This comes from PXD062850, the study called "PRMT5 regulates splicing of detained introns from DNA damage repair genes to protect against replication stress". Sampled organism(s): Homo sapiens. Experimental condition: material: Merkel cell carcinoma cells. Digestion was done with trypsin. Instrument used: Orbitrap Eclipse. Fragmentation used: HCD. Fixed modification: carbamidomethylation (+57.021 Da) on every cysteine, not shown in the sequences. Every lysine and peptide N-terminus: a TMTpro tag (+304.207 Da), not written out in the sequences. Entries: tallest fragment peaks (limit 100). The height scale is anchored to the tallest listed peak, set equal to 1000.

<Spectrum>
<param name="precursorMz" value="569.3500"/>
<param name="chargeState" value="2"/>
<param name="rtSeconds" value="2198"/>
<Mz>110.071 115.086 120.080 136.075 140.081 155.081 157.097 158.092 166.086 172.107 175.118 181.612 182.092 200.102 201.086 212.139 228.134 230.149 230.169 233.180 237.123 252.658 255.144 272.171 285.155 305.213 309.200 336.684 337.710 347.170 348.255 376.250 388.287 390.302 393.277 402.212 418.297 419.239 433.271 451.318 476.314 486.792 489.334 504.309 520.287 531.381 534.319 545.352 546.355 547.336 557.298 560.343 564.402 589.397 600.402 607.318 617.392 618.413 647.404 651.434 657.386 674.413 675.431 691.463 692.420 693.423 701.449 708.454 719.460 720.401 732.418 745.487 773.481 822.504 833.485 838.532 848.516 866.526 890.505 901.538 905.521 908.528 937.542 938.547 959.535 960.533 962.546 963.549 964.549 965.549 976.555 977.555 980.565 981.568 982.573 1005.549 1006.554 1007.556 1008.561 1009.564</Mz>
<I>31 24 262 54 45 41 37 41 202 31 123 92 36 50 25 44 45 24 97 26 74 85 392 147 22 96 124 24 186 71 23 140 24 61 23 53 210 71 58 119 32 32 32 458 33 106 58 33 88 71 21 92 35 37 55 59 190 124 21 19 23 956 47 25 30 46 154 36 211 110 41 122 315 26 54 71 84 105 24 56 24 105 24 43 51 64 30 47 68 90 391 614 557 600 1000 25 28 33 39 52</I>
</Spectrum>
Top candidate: LLSTFPR
Chance of being right: 99%
Theoretical neutral mass: 1136.6878 Da
Error: -2.1 ppm
Bonds covered: 6 of 6
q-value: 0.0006
Organism: Homo sapiens
Neutral mass: 1136.685 Da
Order not shown by the fragments: none
Annotated peaks: y(1) 175.12, y(2) 272.17, y(3) 419.24, y(4) 520.29, y(5) 607.32, y(6) 720.40, b(1) 418.30, b(2) 531.38, b(3) 618.41, b(4) 719.46, b(5) 866.53, y(1)-NH3 158.09, y(2)-NH3 255.14, y(3)-NH3 402.21, b(3)-H2O 600.40, b(4)-H2O 701.45, b(5)-H2O 848.52, a(1) 390.30, a(4) 691.46, a(5) 838.53, parent-H2O++ 560.34, immonium F 120.08, tag ion 305.21